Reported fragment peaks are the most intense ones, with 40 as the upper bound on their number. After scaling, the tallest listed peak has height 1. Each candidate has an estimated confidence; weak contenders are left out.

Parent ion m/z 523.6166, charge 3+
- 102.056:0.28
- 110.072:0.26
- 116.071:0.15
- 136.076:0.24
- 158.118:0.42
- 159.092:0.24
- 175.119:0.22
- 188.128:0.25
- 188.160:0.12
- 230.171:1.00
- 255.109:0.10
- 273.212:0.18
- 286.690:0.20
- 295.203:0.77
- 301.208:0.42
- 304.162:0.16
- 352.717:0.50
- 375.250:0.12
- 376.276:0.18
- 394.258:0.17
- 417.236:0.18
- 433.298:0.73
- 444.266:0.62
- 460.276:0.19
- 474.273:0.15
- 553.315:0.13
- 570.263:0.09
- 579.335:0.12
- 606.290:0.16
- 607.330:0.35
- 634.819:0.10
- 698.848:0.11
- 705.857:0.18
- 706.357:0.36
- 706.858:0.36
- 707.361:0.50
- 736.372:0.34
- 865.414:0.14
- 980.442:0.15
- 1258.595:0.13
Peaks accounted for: 102.06: immonium E, 136.08: immonium Y, 230.17: intact tag, 273.21: a(1), 286.69: y(3)-NH3^2, 295.20: y(3)^2, 301.21: b(1), 352.72: y(4)^2, 376.28: y(1), 417.24: y(5)^2, 433.30: y(2), 444.27: b(2), 579.34: a(3), 607.33: b(3), 634.82: y(8)^2, 736.37: b(4), 865.41: b(5), 980.44: b(6)
Assignment: [TMT6plex]-AE[Methyl]YEEDRGK[TMT6plex] (0.90)
Formula: C62[13C]8H111N15[15N]2O23 | Monoisotopic mass: 1567.8248 Da | Mass error: +2.0 ppm | Share of listed intensity explained: 59% | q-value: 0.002 | Precursor neutral mass: 1567.828 Da | Stretches of unproven order: none

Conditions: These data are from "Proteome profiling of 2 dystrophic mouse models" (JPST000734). The biological material was derived from Mus musculus. Sample details: strain: C57BL/6 background; material: tibialis anterior muscle; health: mixed: healthy and Duchenne muscular dystrophy models; time: 16 weeks of age; multiplexed genotypes: wild type, mdx, mdx52 (3 mice each); fraction: IEF fraction 62. Digestion of the proteins employed trypsin. Instrument: Q Exactive (fragmentation by HCD).